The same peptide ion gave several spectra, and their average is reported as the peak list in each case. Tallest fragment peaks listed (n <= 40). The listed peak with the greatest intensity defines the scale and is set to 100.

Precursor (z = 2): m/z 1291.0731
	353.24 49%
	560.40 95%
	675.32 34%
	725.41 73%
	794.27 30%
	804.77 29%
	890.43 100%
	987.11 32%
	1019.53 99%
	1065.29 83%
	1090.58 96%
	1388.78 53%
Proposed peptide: GS[+79.9663]PMPVSSPWSGGALAENTDNIASR, 0.45; GSPMPVSS[+79.9663]PWSGGALAENTDNIASR, 0.35; GSPMPVS[+79.9663]SPWSGGALAENTDNIASR, 0.10
Same sequence; the site is what is uncertain.
Explained peaks, taking the likeliest candidate: 560.40 y5; 675.32 y6; 725.41 b8-H3PO4; 890.43 y8; 1019.53 y9; 1065.29 y21^2; 1090.58 y10; 1388.78 y14

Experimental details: Derived from Zea mays. Method used for fragmentation: HCD. Fragment tolerance: 0.5 m/z.